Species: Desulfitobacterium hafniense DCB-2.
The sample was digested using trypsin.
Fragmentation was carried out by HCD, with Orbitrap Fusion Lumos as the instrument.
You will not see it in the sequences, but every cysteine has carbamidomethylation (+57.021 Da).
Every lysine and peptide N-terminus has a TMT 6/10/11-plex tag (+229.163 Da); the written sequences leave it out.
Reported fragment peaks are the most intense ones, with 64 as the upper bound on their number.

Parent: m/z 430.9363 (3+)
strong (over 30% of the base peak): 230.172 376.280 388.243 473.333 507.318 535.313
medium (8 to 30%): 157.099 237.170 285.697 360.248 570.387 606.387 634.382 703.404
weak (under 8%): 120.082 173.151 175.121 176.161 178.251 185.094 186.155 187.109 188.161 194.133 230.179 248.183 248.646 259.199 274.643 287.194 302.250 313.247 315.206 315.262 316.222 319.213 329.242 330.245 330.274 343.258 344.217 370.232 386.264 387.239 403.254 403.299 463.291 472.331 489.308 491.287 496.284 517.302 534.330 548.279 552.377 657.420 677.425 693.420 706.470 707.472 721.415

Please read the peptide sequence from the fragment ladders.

The precursor ion at m/z 430.9363 carries charge 3+, so its neutral mass is 1289.787 Da.

y series, C-terminal residue first, counted from water plus a proton (19.018):
y1 376.280: +357.262 = K(+229.16)
y2 473.333: +97.053 = P
y3 570.387: +97.054 = P
y4 657.420: +87.033 = S
Taking the last y ion from MH+ leaves 633.37 = a gap, not read here

The b series goes from the N-terminus, and its starting value is a proton (1.007):
b1 287.194: +286.187 = G with the terminal +229.16
b2 388.243: +101.049 = T
b3 535.313: +147.070 = F
b4 634.382: +99.069 = V
b5 721.415: +87.033 = S
Step from the last b ion to MH+ less water: 551.37 = a gap, not read here

Matched to GTFVSPPK, 1289.775 Da calc.

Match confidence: 0.99
Peak labels: 376.280 y1+, 473.333 y2+, 237.170 y2++, 570.387 y3+, 285.697 y3++, 657.420 y4+, 287.194 b1+, 388.243 b2+, 535.313 b3+, 634.382 b4+, 721.415 b5+, 552.377 y3-H2O+, 370.232 b2-H2O+, 517.302 b3-H2O+, 703.404 b5-H2O+, 259.199 a1+, 360.248 a2+, 507.318 a3+, 606.387 a4+, 693.420 a5+, 157.099 SP-CO internal, 185.094 SP internal, 187.109 VS internal, 120.082 imm F, 230.172 cleaved tag